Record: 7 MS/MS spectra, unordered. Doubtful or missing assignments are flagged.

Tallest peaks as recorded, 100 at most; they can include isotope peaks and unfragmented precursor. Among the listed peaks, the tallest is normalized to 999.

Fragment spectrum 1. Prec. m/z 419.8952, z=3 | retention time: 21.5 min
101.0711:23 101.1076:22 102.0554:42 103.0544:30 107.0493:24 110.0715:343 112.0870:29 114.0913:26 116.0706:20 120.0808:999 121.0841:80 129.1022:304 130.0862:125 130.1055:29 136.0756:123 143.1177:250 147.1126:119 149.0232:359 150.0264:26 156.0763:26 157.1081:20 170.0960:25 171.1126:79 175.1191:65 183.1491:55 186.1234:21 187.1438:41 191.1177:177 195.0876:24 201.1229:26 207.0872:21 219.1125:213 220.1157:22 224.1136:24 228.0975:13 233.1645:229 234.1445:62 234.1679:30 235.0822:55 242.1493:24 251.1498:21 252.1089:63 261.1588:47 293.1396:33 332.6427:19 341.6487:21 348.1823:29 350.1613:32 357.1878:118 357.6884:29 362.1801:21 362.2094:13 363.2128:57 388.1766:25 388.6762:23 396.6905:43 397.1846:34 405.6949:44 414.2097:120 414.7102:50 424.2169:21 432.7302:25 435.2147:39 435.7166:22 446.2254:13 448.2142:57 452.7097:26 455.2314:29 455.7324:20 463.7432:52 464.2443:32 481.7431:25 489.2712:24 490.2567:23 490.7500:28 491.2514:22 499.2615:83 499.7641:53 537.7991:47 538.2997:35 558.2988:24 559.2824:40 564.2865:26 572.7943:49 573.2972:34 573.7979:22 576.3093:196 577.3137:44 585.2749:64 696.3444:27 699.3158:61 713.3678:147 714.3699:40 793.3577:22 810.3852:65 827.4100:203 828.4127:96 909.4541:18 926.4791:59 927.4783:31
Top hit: IFAVNHGRESK - 99%
Peak annotations: 101.11 imm(K); 102.06 imm(E); 110.07 imm(H); 112.09 imm(R-NH3); 120.08 imm(F); 121.08 imm(F)+i; 129.10 y(1)-H2O; 130.09 y(1)-NH3; 130.11 y(1)-H2O+i; 143.12 int. AV-CO; 147.11 y(1); 171.11 int. AV; 191.12 int. FA-CO; 195.09 int. HG; 219.11 int. FA; 220.12 int. FA+i; 224.11 int. NH-CO; 233.16 a(2); 234.14 y(2); 234.17 a(2)+i; 252.11 int. NH; 261.16 b(2); 348.18 y(6)-H2O²⁺; 357.19 y(6)²⁺; 357.69 y(6)²⁺+i; 405.69 y(7)-NH3²⁺; 414.21 y(7)²⁺; 414.71 y(7)²⁺+i; 455.23 y(8)-NH3²⁺; 455.73 y(8)-NH3²⁺+i; 463.74 y(8)²⁺; 464.24 y(8)²⁺+i; 490.26 y(9)-H2O²⁺; 490.75 y(9)-NH3²⁺; 491.25 y(9)-NH3²⁺+i; 499.26 y(9)²⁺; 499.76 y(9)²⁺+i; 558.30 y(5)-H2O; 559.28 y(5)-NH3; 564.29 y(10)-NH3²⁺; 572.79 y(10)²⁺; 573.30 y(10)²⁺+i; 573.80 y(10)²⁺+2i; 576.31 y(5); 577.31 y(5)+i; 696.34 y(6)-NH3; 713.37 y(6); 714.37 y(6)+i; 810.39 y(7)-NH3; 827.41 y(7); 828.41 y(7)+i; 909.45 y(8)-NH3; 926.48 y(8); 927.48 y(8)+i

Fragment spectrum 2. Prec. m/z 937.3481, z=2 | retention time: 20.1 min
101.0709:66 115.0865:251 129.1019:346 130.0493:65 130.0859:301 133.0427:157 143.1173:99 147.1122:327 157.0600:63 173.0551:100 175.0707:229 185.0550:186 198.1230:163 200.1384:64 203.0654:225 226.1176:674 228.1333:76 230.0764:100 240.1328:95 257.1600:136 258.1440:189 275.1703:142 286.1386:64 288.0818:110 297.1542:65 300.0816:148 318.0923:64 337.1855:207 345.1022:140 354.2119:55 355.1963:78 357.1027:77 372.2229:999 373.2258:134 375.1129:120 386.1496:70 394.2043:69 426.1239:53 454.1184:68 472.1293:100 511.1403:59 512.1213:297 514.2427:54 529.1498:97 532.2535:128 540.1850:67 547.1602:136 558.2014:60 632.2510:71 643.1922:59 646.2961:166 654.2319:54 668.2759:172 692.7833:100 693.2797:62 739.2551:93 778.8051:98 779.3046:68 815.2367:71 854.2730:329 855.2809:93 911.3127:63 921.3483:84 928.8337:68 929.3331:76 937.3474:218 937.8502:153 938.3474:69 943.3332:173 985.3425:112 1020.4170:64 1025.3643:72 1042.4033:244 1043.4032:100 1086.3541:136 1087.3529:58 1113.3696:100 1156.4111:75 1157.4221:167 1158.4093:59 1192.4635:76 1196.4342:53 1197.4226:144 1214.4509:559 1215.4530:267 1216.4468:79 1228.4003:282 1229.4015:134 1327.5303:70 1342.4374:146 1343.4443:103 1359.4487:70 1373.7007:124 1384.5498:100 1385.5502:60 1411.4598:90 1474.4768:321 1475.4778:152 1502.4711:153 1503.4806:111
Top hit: DSDGDGIGDVC[+57.0215]DNC[+57.0215]PQK with a sodium ion in place of a proton (+21.982 Da) (unlocalised) - 90%
Peak annotations: 101.07 imm(Q); 129.10 y(1)-H2O; 130.09 y(1)-NH3; 133.04 imm(C(cam)); 147.11 y(1); 173.06 int. DG; 175.07 a(2); 185.06 b(2)-H2O; 198.12 int. PQ-CO; 203.07 b(2); 226.12 int. PQ; 228.13 int. GIG; 230.08 int. DN; 257.16 y(2)-H2O; 258.14 y(2)-NH3; 275.17 y(2); 286.14 int. DGI; 288.08 int. DGD; 300.08 b(3)-H2O; 318.09 b(3); 345.10 int. DGDG; 354.21 y(3)-H2O; 355.20 y(3)-NH3; 357.10 b(4)-H2O; 372.22 y(3); 373.23 y(3)+i; 375.11 b(4); 386.15 int. C[+57.0215]PQ; 472.13 b(5)-H2O; 514.24 y(4)-H2O; 529.15 b(6)-H2O; 532.25 y(4); 547.16 b(6); 646.30 y(5); 692.78 y(12)²⁺; 693.28 y(12)²⁺+i; 778.81 y(14)²⁺; 779.30 y(14)²⁺+i; 854.27 b(9); 855.28 b(9)+i; 921.35 y(7); 928.83 precursor-NH3²⁺; 929.33 precursor-NH3²⁺+i; 937.35 precursor²⁺; 937.85 precursor²⁺+i; 938.35 precursor²⁺+2i; 1020.42 y(8); 1113.37 b(11); 1157.42 y(9); 1196.43 y(10)-H2O; 1197.42 y(10)-NH3; 1214.45 y(10); 1215.45 y(10)+i; 1216.45 y(10)+2i; 1228.40 b(12); 1229.40 b(12)+i; 1327.53 y(11); 1342.44 b(13); 1343.44 b(13)+i; 1384.55 y(12); 1385.55 y(12)+i; 1474.48 a(14); 1475.48 a(14)+i; 1502.47 b(14); 1503.48 b(14)+i

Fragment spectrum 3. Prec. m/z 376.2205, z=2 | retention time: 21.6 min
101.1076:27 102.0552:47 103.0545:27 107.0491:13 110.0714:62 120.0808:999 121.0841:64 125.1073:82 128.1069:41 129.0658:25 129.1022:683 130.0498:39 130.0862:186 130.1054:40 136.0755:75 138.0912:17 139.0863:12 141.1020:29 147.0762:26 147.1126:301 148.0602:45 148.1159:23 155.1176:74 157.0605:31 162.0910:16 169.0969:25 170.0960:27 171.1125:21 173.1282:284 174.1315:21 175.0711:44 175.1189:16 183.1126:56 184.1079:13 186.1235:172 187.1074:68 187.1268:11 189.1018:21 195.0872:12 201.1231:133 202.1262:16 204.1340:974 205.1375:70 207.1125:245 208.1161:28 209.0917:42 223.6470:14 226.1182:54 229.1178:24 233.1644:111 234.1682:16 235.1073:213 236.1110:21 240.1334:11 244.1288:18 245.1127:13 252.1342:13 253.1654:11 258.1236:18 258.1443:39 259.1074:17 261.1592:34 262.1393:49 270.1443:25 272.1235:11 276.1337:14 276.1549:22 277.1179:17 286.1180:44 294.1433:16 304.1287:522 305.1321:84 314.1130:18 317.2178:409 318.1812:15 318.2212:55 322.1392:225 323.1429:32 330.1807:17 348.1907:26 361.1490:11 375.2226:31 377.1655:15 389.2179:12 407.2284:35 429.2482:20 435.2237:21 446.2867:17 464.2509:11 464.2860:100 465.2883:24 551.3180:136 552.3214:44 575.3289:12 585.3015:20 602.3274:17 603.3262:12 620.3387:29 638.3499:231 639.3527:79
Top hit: LADLLGK, carrying a sodium ion in place of a proton (+21.982 Da) at an undetermined site - 85%
Peak annotations: 101.11 imm(K); 129.10 y(1)-H2O; 130.09 y(1)-NH3; 130.11 y(1)-H2O+i; 147.11 y(1); 148.12 y(1)+i; 186.12 y(2)-H2O; 187.11 y(2)-NH3; 187.13 y(2)-H2O+i; 204.13 y(2); 205.14 y(2)+i; 294.14 a(3); 304.13 b(3)-H2O; 305.13 b(3)-H2O+i; 317.22 y(3); 318.22 y(3)+i; 322.14 b(3); 323.14 b(3)+i; 407.23 a(4); 435.22 b(4); 620.34 y(6)-H2O; 638.35 y(6); 639.35 y(6)+i

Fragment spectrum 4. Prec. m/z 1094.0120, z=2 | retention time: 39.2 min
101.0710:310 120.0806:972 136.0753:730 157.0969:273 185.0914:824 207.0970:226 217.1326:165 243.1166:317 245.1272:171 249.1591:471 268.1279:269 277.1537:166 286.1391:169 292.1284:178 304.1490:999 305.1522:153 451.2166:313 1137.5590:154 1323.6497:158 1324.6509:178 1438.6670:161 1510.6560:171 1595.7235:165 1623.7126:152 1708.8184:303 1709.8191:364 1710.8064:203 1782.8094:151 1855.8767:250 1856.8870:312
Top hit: none found

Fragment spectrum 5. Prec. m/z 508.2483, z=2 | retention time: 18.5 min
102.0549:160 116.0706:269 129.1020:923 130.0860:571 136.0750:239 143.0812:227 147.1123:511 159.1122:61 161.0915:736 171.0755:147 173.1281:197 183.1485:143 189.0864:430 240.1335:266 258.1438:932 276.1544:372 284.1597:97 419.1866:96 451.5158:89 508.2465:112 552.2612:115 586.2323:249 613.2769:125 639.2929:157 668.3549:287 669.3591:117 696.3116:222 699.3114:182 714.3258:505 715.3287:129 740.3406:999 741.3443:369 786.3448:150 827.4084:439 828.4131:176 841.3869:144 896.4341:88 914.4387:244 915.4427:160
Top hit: TSLVTSEEK with a sodium ion in place of a proton (+21.982 Da); the site is not settled - 75%
Peak annotations: 102.05 imm(E); 129.10 y(1)-H2O; 130.09 y(1)-NH3; 147.11 y(1); 161.09 a(2); 171.08 b(2)-H2O; 189.09 b(2); 258.14 y(2)-H2O; 276.15 y(2); 284.16 b(3)-H2O; 508.25 precursor²⁺; 696.31 y(6)-H2O; 714.33 y(6); 715.33 y(6)+i; 740.34 b(7); 741.34 b(7)+i; 827.41 y(7); 828.41 y(7)+i; 896.43 y(8)-H2O; 914.44 y(8); 915.44 y(8)+i

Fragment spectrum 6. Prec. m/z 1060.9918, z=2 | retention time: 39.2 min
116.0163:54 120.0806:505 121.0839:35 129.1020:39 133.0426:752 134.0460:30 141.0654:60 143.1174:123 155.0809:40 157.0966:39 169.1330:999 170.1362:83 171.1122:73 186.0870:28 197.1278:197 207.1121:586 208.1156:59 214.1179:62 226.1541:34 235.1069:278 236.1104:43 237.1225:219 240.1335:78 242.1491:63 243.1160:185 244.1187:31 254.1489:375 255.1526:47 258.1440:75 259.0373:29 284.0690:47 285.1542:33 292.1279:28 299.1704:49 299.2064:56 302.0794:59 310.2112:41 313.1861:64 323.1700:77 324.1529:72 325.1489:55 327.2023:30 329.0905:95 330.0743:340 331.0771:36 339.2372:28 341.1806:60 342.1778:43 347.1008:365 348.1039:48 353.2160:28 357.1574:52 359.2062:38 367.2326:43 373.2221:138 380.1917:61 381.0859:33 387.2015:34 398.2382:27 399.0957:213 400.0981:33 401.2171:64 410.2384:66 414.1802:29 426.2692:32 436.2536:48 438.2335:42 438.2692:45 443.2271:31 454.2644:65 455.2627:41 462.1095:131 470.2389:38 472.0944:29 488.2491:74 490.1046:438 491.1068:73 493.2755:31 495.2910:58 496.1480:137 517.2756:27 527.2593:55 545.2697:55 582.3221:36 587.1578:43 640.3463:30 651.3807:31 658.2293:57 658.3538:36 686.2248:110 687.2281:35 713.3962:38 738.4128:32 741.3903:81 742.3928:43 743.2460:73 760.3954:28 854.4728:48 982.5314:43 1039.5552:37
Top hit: unassigned

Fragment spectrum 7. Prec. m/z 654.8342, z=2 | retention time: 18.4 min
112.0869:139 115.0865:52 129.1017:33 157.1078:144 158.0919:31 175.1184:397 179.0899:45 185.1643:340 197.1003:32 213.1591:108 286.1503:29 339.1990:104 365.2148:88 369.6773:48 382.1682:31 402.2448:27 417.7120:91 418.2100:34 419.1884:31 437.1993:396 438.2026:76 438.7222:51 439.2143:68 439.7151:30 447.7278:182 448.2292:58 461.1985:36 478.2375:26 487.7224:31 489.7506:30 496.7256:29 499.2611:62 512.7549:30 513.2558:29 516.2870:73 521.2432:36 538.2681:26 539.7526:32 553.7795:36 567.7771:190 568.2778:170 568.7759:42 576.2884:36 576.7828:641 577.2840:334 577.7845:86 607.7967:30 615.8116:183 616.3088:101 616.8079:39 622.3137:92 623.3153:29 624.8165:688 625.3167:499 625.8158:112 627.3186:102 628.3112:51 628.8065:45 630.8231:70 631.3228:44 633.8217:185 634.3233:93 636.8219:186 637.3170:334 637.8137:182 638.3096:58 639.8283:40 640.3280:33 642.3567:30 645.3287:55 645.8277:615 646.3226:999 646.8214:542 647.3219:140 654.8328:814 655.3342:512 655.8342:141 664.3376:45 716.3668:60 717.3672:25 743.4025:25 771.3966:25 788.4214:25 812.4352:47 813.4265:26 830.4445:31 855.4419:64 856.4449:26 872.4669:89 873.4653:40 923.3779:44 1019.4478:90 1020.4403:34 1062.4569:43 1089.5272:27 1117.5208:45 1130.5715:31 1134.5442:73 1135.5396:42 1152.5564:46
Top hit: VISDARENVQR and a sodium ion in place of a proton (+21.982 Da), position not fixed by the fragments - 90%
Peak annotations: 112.09 imm(R-NH3); 157.11 y(1)-H2O; 158.09 y(1)-NH3; 175.12 y(1); 185.16 a(2); 213.16 b(2); 286.15 y(2)-NH3; 402.24 y(3); 419.19 b(4)-H2O; 437.20 b(4); 438.20 b(4)+i; 496.73 y(8)-NH3²⁺; 499.26 y(4)-NH3; 516.29 y(4); 539.75 y(9)-H2O²⁺; 567.78 b(10)²⁺; 568.28 b(10)²⁺+i; 568.78 b(10)²⁺+2i; 627.32 y(5)-H2O; 645.33 y(5); 645.83 precursor-H2O²⁺; 646.32 precursor-NH3²⁺; 646.82 precursor-NH3²⁺+i; 647.32 precursor-NH3²⁺+2i; 654.83 precursor²⁺; 655.33 precursor²⁺+i; 655.83 precursor²⁺+2i; 664.34 b(6); 855.44 y(7)-NH3; 856.44 y(7)-NH3+i; 872.47 y(7); 873.47 y(7)+i; 1117.52 b(10)-NH3; 1134.54 b(10); 1135.54 b(10)+i

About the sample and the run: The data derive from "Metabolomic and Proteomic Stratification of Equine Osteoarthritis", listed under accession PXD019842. Sample: Equus caballus. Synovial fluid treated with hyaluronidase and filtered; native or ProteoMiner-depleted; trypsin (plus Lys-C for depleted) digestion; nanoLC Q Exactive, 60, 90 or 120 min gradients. Proteins were proteolysed with trypsin. Analysis was carried out on Q Exactive.